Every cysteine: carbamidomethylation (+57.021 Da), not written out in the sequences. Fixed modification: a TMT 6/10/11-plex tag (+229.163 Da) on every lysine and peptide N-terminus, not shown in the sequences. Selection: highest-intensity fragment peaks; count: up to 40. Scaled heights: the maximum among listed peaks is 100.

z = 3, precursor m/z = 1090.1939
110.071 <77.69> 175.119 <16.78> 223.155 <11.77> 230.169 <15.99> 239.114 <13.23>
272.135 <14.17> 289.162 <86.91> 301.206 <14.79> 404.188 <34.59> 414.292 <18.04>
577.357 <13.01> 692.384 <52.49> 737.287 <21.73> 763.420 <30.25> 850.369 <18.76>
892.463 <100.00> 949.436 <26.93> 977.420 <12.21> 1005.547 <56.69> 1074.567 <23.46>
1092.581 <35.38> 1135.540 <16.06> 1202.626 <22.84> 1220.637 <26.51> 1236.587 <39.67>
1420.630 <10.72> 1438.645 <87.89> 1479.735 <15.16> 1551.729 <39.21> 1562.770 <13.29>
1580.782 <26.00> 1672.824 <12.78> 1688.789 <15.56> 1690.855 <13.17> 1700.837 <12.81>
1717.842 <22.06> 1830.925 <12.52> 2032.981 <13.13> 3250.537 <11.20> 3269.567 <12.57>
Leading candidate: ALYDAELSQMQTHISDTSVVLSMDN(+0.98)NR - almost certain
Error: +0.3 ppm
Intensity explained: 92%
Observed mass: 3267.560 Da
Stretches of unproven order: M10-Q11, S15-D16, S18-V19, S22-D24
Fragment assignments: y1+ at 175.119, y2+ at 289.162, y3+ at 404.188, y6+ at 737.287, y7+ at 850.369, y8+ at 949.436, y10+ at 1135.540, y11+ at 1236.587, y13+ at 1438.645, y14+ at 1551.729, y15+ at 1688.789, b1+ at 301.206, b2+ at 414.292, b3+ at 577.357, b4+ at 692.384, b5+ at 763.420, b6+ at 892.463, b7+ at 1005.547, b8+ at 1092.581, b9+ at 1220.637, b11+ at 1479.735, b12+ at 1580.782, b13+ at 1717.842, b14+ at 1830.925, b16+ at 2032.981, y2-NH3+ at 272.135, y13-H2O+ at 1420.630, b8-H2O+ at 1074.567, b9-H2O+ at 1202.626, b12-H2O+ at 1562.770, internal-TH at 239.114, immonium H at 110.071, whole tag at 230.169

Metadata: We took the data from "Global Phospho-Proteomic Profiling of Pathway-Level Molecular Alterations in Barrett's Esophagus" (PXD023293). The sample is from Homo sapiens. The sample: material: esophageal biopsy; multiplexed: Barrett's esophagus, paired adjacent normal and non-Barrett's control biopsies. Cleaved with trypsin. The measurements were made on Q Exactive HF-X. Where isotope peaks gave a fragment's charge, it was converted to its singly charged m/z.